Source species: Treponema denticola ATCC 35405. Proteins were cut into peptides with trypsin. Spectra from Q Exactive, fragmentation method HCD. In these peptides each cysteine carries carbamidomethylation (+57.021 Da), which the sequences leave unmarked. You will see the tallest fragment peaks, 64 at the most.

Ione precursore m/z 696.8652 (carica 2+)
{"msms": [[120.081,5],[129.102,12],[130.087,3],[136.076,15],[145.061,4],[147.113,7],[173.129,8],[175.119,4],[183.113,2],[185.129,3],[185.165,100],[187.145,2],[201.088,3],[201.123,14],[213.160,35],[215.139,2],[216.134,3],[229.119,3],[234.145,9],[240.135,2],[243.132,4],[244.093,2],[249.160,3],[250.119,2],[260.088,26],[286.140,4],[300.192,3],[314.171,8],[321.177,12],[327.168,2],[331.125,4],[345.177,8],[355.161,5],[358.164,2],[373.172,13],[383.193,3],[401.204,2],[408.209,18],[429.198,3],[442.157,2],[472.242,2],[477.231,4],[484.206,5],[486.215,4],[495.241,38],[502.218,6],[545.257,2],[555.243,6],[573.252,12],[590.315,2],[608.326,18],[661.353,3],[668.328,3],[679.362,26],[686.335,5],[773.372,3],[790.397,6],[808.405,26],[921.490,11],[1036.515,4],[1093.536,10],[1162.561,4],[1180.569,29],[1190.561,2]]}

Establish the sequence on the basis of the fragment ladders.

With a charge of 2+, the precursor at m/z 696.8652 amounts to 1391.716 Da as a neutral molecule.

Start at 19.018 (water plus a proton) and follow the y series from the C-terminus:
y1 147.113: +128.095 = K
y2 234.145: +87.032 = S
y3 321.177: +87.032 = S
y4 408.209: +87.032 = S
y5 495.241: +87.032 = S
y6 608.326: +113.085 = L/I
y7 679.362: +71.036 = A
y8 808.405: +129.043 = E
y9 921.490: +113.085 = L/I
y10 1036.515: +115.025 = D
y11 1093.536: +57.021 = G
y12 1180.569: +87.033 = S
Remaining mass between the last y ion and MH+: 212.15 = a gap that may be L/I + V (this step gives no order)

b ions in order from the N-terminus, measured from a proton (1.007):
b2 213.160: +212.153 = a gap that may be L/I + V (this step gives no order)
b3 300.192: +87.032 = S
b5 472.242: +172.050 = a gap that may be D + G (this step gives no order)

These steps get as far as [212.153]SGDLEALSSSSK, leaving the gaps open. Any L could be I.

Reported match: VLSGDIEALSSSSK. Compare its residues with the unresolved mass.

212.153 = VL (calculated 212.152)
Peptide mass: 1391.714 Da (calculated).

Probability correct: 0.99
Peak assignments: 129.102: y1-H2O, 130.087: y1-NH3, 145.061: SG internal, 147.113: y1, 173.129: LS-CO internal, 183.113: LS-H2O internal, 185.129: AL internal, 185.165: a2, 201.088: EA internal, 201.123: LS internal, 213.160: b2, 215.139: IE-CO internal, 216.134: y2-H2O, 229.119: DI internal, 234.145: y2, 243.132: IE internal, 260.088: SGD internal, 286.140: GDI internal, 300.192: b3, 314.171: IEA internal, 321.177: y3, 358.164: DIE internal, 373.172: LSGD internal, 401.204: EALS internal, 408.209: y4, 429.198: DIEA internal, 472.242: b5, 477.231: y5-H2O, 495.241: y5, 590.315: y6-H2O, 608.326: y6, 661.353: y7-H2O, 679.362: y7, 790.397: y8-H2O, 808.405: y8, 921.490: y9, 1036.515: y10, 1093.536: y11, 1162.561: y12-H2O, 1180.569: y12